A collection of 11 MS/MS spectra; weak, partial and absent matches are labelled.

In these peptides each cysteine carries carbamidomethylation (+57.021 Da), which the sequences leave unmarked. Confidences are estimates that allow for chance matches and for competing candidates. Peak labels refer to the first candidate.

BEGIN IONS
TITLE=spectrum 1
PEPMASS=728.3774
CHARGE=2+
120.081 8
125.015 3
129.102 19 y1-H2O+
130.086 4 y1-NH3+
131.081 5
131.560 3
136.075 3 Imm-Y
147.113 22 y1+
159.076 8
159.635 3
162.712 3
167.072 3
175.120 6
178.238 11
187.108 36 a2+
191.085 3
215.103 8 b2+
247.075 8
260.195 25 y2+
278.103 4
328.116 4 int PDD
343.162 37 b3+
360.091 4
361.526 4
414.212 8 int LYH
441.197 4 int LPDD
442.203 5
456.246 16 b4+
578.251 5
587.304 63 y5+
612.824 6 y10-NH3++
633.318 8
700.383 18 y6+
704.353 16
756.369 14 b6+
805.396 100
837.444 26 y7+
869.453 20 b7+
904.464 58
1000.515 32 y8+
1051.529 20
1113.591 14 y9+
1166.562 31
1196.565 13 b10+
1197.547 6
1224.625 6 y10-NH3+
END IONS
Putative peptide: DVQLYHLPDDLK
Confidence: 99%
Other possibilities: n/a

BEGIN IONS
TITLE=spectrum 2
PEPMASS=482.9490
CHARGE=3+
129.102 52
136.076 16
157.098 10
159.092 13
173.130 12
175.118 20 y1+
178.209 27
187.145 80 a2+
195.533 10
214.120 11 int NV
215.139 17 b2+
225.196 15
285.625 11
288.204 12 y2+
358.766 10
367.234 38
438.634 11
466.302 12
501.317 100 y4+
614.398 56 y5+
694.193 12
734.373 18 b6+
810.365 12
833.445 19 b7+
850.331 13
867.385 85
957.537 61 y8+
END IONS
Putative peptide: TLFKDEVINVLR
Confidence: 99%
Other possibilities: n/a

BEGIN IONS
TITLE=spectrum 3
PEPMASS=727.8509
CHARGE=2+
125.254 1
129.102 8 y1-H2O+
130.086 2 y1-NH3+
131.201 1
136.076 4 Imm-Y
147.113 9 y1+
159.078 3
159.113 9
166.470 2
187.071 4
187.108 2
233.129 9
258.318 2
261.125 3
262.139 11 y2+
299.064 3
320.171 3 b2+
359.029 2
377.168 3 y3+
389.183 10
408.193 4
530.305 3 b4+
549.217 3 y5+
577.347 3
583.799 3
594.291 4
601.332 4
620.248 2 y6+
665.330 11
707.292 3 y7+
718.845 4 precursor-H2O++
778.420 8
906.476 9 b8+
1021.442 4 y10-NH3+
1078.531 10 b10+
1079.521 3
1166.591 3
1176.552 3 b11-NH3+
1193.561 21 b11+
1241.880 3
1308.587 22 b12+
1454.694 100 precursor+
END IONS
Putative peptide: RYPLFASAGDDDK
Confidence: 99%
Other possibilities: n/a

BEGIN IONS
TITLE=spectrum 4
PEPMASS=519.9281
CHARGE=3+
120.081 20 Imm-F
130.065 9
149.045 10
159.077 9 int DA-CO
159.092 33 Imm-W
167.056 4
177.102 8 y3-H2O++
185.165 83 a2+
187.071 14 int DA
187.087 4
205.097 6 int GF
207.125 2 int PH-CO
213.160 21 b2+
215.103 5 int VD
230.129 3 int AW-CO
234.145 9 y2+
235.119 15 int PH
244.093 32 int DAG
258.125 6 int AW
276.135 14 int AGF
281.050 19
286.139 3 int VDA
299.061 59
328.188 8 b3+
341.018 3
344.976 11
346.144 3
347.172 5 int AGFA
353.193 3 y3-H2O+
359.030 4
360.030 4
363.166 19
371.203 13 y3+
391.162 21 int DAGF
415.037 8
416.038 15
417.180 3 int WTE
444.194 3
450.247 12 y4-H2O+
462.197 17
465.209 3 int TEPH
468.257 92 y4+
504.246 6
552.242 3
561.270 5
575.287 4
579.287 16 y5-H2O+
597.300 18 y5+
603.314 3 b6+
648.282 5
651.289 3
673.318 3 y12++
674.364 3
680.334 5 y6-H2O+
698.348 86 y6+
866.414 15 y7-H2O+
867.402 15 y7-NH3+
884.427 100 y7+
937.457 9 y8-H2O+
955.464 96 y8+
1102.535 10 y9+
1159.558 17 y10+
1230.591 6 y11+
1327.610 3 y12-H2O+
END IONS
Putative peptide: LVDAGFAWTEPHSK
Confidence: 99%
Other possibilities: n/a

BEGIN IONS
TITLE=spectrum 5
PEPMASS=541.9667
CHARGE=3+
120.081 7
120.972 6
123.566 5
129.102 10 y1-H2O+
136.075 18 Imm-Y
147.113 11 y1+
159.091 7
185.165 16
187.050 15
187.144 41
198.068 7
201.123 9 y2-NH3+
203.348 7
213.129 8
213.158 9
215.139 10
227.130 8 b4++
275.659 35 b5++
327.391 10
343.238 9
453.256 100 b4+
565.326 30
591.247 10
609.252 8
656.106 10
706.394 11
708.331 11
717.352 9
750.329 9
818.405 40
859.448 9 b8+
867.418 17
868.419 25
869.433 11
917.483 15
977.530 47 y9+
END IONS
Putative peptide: ARPQPPPDSILAYAK
Confidence: 90%
Other possibilities: n/a

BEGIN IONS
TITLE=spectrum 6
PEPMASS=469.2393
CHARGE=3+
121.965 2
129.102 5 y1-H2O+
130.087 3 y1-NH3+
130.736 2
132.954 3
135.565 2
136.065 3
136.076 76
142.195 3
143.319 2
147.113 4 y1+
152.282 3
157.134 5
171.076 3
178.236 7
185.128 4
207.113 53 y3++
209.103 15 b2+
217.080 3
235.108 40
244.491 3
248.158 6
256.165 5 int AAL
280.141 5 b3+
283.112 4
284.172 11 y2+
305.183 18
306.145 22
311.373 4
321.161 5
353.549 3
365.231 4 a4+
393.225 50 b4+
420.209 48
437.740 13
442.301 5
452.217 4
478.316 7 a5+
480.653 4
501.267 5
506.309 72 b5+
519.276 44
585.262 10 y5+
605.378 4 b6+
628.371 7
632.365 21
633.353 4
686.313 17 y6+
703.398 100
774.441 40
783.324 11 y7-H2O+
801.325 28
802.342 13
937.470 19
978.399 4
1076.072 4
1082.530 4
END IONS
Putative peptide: HAALLVDTDGEHK
Confidence: 99%
Other possibilities: n/a

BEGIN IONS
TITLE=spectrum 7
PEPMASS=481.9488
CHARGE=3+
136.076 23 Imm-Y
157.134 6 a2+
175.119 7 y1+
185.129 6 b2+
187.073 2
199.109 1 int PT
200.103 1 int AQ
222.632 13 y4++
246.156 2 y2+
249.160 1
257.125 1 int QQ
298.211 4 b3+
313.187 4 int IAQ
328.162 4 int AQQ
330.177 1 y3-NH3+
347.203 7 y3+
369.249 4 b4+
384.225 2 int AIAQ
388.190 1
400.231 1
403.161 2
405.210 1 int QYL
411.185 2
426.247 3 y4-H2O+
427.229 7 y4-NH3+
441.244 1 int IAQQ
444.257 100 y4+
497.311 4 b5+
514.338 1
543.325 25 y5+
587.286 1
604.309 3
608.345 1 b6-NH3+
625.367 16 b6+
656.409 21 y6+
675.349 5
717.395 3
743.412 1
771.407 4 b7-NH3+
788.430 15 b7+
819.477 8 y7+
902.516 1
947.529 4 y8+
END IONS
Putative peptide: LAIAQQYLVPTAR
Confidence: 99%
Other possibilities: n/a

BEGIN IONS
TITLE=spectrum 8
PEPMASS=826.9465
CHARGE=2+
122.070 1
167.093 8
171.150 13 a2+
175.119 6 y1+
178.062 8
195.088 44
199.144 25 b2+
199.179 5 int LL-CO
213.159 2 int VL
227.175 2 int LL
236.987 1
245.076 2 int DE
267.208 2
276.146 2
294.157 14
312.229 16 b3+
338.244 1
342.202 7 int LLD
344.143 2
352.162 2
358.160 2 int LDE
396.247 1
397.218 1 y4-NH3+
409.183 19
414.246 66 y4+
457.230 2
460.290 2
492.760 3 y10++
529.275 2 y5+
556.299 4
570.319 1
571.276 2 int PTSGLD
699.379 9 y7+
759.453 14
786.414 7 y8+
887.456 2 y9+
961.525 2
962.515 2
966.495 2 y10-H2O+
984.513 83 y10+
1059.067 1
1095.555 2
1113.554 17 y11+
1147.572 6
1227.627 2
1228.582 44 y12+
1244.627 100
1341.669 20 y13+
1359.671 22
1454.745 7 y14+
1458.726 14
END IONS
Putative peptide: VVLLDEPTSGLDPAAR
Confidence: 99%
Other possibilities: n/a

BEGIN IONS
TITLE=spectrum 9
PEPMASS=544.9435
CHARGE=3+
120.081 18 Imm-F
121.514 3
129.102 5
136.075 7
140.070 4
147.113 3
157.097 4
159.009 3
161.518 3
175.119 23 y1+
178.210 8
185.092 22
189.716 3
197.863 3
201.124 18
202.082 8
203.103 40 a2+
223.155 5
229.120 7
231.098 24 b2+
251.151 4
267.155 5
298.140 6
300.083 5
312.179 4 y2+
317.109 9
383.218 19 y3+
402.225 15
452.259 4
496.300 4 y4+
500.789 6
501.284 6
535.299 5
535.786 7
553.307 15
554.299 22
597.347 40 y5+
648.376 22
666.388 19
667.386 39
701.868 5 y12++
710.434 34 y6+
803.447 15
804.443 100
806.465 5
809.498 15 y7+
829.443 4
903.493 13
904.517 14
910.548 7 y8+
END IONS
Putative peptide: TEFANCTVLTIAHR
Confidence: 99%
Other possibilities: n/a

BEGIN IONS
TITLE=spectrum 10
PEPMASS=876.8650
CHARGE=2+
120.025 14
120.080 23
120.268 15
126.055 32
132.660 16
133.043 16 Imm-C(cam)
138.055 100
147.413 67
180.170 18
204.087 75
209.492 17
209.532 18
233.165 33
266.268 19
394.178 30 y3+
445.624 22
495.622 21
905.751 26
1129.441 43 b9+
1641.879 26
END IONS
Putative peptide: ERGYSYEDEMVCSK
Confidence: 60%
Other possibilities: another sequence or form 40%

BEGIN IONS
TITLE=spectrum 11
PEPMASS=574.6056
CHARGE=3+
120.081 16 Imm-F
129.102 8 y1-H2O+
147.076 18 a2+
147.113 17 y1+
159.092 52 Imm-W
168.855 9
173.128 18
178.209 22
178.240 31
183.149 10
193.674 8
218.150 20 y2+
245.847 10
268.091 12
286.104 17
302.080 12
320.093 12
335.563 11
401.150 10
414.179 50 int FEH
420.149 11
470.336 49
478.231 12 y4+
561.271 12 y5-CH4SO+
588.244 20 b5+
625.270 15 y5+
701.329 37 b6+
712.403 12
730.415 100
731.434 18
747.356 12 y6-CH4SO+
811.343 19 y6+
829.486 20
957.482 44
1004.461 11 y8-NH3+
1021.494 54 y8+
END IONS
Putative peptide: SSFEHIPLWM(+15.99)MEAK
Confidence: 85%
Other possibilities: SSFEHIPLWMM(+15.99)EAK 10%
Same sequence; the site is what is uncertain.

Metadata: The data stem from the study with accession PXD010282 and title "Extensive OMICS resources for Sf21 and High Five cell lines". Species in the dataset: Spodoptera frugiperda and Trichoplusia ni. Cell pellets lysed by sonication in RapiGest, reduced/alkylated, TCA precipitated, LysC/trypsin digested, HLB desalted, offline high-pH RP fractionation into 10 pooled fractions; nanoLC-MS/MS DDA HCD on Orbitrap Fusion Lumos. The enzyme used for digestion was trypsin. These are deconvoluted peaks, so an ion of higher charge, the precursor included, can appear at its 1+ m/z.